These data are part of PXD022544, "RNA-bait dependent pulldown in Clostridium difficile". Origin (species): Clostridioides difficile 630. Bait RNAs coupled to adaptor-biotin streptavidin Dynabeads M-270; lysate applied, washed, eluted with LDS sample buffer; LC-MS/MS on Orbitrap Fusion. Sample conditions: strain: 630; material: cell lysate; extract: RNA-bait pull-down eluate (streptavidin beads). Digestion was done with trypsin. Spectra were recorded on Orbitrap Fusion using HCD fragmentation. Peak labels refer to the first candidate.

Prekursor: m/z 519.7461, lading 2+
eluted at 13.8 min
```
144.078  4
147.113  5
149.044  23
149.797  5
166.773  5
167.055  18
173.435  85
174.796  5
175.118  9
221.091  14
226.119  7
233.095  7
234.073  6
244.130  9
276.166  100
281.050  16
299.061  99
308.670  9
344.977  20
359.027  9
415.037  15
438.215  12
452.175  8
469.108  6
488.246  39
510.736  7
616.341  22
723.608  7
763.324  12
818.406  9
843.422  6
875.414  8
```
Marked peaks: y(1) (175.118), b(2) (221.091), y(2) (276.166), y(5)++ (308.670), y(8)++ (438.215), y(4) (488.246), p-H2O++ (510.736), y(5) (616.341), b(7) (763.324), y(7) (818.406), y(8) (875.414)
ID: YGSDKPDTR [0.99]
Modified residues: none | Precursor error: -0.1 ppm | Matched intensity: 40% | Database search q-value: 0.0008 | From protein: Aspartate--tRNA ligase (aspS, Q183H4) | Residues: 288-296